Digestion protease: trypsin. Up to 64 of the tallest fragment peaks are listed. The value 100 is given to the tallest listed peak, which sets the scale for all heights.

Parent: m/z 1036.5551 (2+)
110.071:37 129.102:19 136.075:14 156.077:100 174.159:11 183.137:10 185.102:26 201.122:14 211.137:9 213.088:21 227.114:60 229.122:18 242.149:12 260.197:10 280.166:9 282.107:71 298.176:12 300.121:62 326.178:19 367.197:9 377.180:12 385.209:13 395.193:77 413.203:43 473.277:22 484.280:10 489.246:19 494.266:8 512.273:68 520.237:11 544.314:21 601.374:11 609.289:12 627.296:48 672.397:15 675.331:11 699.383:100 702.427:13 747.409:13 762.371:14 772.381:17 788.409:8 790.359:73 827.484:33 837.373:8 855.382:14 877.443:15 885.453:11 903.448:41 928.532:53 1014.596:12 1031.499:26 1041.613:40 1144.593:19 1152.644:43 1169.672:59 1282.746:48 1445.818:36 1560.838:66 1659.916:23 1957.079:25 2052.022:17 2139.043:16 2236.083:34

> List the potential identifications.
DPSLVDYIQITKPIYVAH
Est. probability: 99%

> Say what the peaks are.
imm H = 110.07, imm Y = 136.08, y1 = 156.08, internal SL = 201.12, b2 = 213.09, y2 = 227.11, internal IQ = 242.15, internal PSL-18 = 280.17, b3-18 = 282.11, internal PSL = 298.18, b3 = 300.12, y3 = 326.18, a4 = 385.21, b4-18 = 395.19, b4 = 413.20, internal PIYV = 473.28, a5 = 484.28, y4 = 489.25, b5-18 = 494.27, b5 = 512.27, internal PIYVA = 544.31, b6-18 = 609.29, b6 = 627.30, y6 = 699.38, a7 = 762.37, b7 = 790.36, y7 = 827.48, b8 = 903.45, y8 = 928.53, b9 = 1031.50, y9 = 1041.61, b10 = 1144.59, y10-17 = 1152.64, y10 = 1169.67, y11 = 1282.75, y12 = 1445.82, y13 = 1560.84, y14 = 1659.92, y17 = 1957.08

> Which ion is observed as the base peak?
Peak m/z 699.383 -> y6: the last 6 residues (PIYVAH), charge 1+.

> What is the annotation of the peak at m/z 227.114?
Ion y2 is the peak at m/z 227.114: the last 2 residues (AH), charge 1+.

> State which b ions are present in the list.
b2, b3, b4, b5, b6, b7, b8, b9 and b10.